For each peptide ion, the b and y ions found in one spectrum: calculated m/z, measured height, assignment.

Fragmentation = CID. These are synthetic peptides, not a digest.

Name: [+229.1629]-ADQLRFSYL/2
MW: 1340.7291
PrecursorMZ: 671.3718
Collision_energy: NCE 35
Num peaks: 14
295.165 6 y2
301.207 9 b1
407.243 30 b5 2+
416.234 100 b2
480.777 6 b6 2+
524.293 25 b7 2+
544.293 25 b3
605.825 25 b8 2+
685.367 6 y5
798.451 8 y6
813.478 9 b5
926.509 92 y7
1041.536 13 y8
1047.578 2 b7

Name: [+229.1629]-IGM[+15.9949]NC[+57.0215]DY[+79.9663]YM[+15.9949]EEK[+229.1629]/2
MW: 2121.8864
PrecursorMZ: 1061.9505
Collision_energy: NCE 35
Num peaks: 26
343.254 15 b1
376.276 44 y1
400.276 11 b2
505.318 53 y2
547.311 10 b3
634.361 6 y3
661.354 23 b4
731.777 2 y8 2+
781.396 8 y4
788.799 1 y9 2+
821.385 9 b5
862.316 4 y10 2+
890.827 6 y11 2+
936.412 100 b6
944.460 69 y5
1179.441 22 b7
1187.489 76 y6
1302.516 12 y7
1342.505 11 b8
1462.547 7 y8
1489.540 11 b9
1576.590 19 y9
1618.583 28 b10
1723.625 4 y10
1747.625 20 b11
1780.647 11 y11

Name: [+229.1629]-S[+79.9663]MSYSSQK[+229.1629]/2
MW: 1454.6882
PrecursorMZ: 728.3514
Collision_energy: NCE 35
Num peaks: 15
339.703 1 y4 2+
376.276 24 y1
397.169 17 b1
504.334 14 y2
528.209 2 b2
530.271 2 y7 2+
591.366 17 y3
615.241 8 b3
678.398 100 y4
778.304 6 b4
841.462 19 y5
865.336 3 b5
928.494 24 y6
1059.534 32 y7
1080.427 6 b7

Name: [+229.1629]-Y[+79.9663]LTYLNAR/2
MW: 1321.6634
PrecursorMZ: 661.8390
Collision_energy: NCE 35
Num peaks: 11
246.156 13 y2
360.199 26 y3
473.283 76 y4
586.284 19 b2
636.346 34 y5
687.332 20 b3
737.394 27 y6
850.478 100 y7
963.479 64 b5
1077.522 45 b6
1148.559 39 b7

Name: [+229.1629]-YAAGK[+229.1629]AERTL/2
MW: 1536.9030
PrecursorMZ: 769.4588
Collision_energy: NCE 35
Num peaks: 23
389.251 37 y3
393.234 45 b1
464.271 36 b2
473.798 2 y6 2+
475.297 6 b5 2+
502.309 4 y7 2+
510.816 8 b6 2+
518.293 6 y4
535.308 23 b3
537.827 6 y8 2+
573.346 13 y9 2+
575.337 22 b7 2+
589.330 14 y5
592.329 6 b4
653.388 100 b8 2+
703.911 84 b9 2+
946.588 8 y6
949.587 15 b5
1003.610 36 y7
1020.624 10 b6
1074.647 43 y8
1145.684 63 y9
1149.667 54 b7

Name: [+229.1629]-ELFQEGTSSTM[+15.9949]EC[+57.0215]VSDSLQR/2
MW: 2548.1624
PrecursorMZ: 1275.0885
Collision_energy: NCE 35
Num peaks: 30
472.297 22 b2
503.294 100 y4
618.321 22 y5
619.365 33 b3
620.768 11 y10 2+
705.353 33 y6
747.424 44 b4
758.324 22 y13 2+
804.421 22 y7
876.466 89 b5
901.880 33 y16 2+
933.488 33 b6
964.452 56 y8
965.909 33 y17 2+
1034.536 44 b7
1039.444 22 y18 2+
1093.494 33 y9
1095.986 11 y19 2+
1121.568 44 b8
1208.600 67 b9
1240.530 33 y10
1309.647 22 b10
1341.577 11 y11
1428.609 22 y12
1515.641 22 y13
1585.725 22 b12
1616.689 22 y14
1673.711 33 y15
1802.753 22 y16
1930.812 11 y17

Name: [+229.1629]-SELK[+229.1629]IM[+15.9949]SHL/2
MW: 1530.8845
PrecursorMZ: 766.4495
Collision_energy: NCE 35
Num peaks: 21
269.161 4 y2
317.202 3 b1
356.193 7 y3
446.245 17 b2
458.797 4 b4 2+
503.228 5 y4
515.339 11 b5 2+
543.831 2 y7 2+
559.329 7 b3
588.857 8 b6 2+
608.352 4 y8 2+
616.312 6 y5
632.373 11 b7 2+
700.902 100 b8 2+
916.587 13 b4
973.570 7 y6
1029.671 14 b5
1086.654 10 y7
1176.706 6 b6
1215.697 3 y8
1263.738 4 b7

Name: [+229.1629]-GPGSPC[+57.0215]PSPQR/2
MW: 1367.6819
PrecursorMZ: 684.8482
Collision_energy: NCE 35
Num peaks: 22
287.192 38 b1
303.178 2 y2
384.244 21 b2
400.230 19 y3
421.203 4 y7 2+
441.266 19 b3
464.719 4 y8 2+
487.262 6 y4
528.298 79 b4
541.756 9 y10 2+
584.315 47 y5
625.351 9 b5
744.346 6 y6
785.381 92 b6
841.398 100 y7
882.434 2 b7
928.431 17 y8
969.466 100 b8
985.452 8 y9
1066.519 2 b9
1082.505 81 y10
1194.578 42 b10

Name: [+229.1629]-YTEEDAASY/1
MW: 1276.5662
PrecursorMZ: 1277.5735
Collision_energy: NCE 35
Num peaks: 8
393.234 3 b1
494.281 4 b2
623.324 12 b3
752.366 15 b4
867.393 100 b5
938.430 51 b6
1009.468 69 b7
1096.500 37 b8

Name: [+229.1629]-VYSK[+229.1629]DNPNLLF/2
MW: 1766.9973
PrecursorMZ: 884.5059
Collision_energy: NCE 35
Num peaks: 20
329.239 4 b1
492.302 4 b2
506.297 1 y4
526.313 37 b5 2+
579.334 2 b3
583.335 14 b6 2+
603.350 4 y5
631.861 5 b7 2+
688.882 50 b8 2+
717.393 7 y6
720.390 1 y10 2+
745.424 100 b9 2+
801.966 86 b10 2+
936.592 3 b4
1051.619 35 b5
1165.662 13 b6
1189.678 1 y8
1276.710 3 y9
1376.757 1 b8
1439.773 6 y10

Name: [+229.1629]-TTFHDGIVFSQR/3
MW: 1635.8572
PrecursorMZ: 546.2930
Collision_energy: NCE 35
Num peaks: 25
175.119 2 y1
303.178 3 y2
358.700 17 b4 2+
375.219 1 y6 2+
390.210 10 y3
403.730 1 y7 2+
416.214 83 b5 2+
432.266 5 b2
444.724 100 b6 2+
461.243 3 y8 2+
501.266 95 b7 2+
529.773 14 y9 2+
550.801 3 b8 2+
579.334 34 b3
603.307 2 y10 2+
624.335 10 b9 2+
636.346 75 y5
653.831 2 y11 2+
667.851 4 b10 2+
716.393 6 b4
731.880 2 b11 2+
749.430 9 y6
806.452 28 y7
831.420 1 b5
921.479 20 y8

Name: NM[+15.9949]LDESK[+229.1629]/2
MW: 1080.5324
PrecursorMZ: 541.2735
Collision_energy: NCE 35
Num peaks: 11
262.086 50 b2
375.170 33 b3
376.276 83 y1
463.308 100 y2
484.252 17 y6 2+
490.197 50 b4
592.350 50 y3
619.239 17 b5
706.271 17 b6
707.377 83 y4
820.461 67 y5